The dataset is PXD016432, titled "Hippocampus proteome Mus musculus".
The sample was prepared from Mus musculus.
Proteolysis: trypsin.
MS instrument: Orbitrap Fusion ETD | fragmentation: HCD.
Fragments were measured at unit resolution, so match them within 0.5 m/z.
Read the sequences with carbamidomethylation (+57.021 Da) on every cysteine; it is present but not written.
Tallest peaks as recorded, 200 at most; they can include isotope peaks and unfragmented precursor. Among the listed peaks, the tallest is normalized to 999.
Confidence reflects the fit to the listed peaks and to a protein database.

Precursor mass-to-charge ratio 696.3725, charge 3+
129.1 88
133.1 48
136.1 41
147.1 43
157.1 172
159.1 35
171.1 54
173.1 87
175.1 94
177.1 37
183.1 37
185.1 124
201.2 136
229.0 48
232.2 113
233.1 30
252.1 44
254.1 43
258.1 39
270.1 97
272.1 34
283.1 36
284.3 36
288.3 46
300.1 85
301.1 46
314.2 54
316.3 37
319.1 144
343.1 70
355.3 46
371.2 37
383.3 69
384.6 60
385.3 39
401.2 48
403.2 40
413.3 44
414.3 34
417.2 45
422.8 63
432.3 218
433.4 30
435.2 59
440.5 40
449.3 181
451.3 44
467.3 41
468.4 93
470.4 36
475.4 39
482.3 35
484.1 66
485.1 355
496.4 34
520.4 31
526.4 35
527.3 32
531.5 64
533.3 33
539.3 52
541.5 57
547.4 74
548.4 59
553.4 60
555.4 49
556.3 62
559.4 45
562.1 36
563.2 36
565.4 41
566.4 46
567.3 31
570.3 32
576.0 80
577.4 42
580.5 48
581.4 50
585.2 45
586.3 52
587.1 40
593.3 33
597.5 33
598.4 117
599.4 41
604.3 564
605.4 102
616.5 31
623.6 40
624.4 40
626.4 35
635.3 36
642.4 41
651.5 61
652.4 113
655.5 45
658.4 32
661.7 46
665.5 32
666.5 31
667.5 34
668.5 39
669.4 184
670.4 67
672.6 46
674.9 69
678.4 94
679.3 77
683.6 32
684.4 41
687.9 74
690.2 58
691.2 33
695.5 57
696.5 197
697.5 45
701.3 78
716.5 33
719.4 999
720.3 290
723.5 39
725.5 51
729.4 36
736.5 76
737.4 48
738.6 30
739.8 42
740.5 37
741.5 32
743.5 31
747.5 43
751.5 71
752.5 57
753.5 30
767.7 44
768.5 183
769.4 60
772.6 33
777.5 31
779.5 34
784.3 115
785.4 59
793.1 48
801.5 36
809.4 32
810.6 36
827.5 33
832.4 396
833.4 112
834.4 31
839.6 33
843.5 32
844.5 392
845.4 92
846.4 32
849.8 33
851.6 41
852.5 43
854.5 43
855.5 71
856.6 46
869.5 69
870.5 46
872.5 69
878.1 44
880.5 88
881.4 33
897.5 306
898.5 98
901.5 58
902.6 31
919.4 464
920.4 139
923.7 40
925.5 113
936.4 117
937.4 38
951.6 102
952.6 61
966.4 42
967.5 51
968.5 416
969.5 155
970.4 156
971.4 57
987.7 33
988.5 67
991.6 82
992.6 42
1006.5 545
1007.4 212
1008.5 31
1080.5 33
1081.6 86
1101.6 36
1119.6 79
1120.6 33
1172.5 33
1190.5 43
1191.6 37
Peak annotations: 175.1 [y1], 232.2 [y2], 319.1 [y3], 432.3 [y4], 547.4 [y5], 604.3 [y6], 719.4 [y7], 832.4 [y8], 919.4 [y9], 1006.5 [y10], 1119.6 [y11], 598.4 [b5], 669.4 [b6], 768.5 [b7], 897.5 [b8], 449.3 [b8^2+], 968.5 [b9], 1081.6 [b10], 157.1 [y1-18], 652.4 [b6-17], 880.5 [b8-17], 951.6 [b9-17], 485.1 [b9^2+ or b4], 433.4 [y4 isotope], 599.4 [b5 isotope], 605.4 [y6 isotope], 670.4 [b6 isotope], 720.3 [y7 isotope], 769.4 [b7 isotope], 833.4 [y8 isotope], 881.4 [b8-17 isotope], 898.5 [b8 isotope], 920.4 [y9 isotope], 952.6 [b9-17 isotope], 969.5 [b9 isotope], 1007.4 [y10 isotope], 1120.6 [y11 isotope]
Interpretation: (carb)-AIEKLAVEALSSLDGDLSGR
Confidence: toss-up
Alternative assignments: AIEK(carb)LAVEALSSLDGDLSGR (toss-up)
The peaks do not settle the modification site.
Protein: Creatine kinase B-type (Ckb, Q04447) | Protein's organism: Mus musculus | Measured neutral mass: 2086.096 Da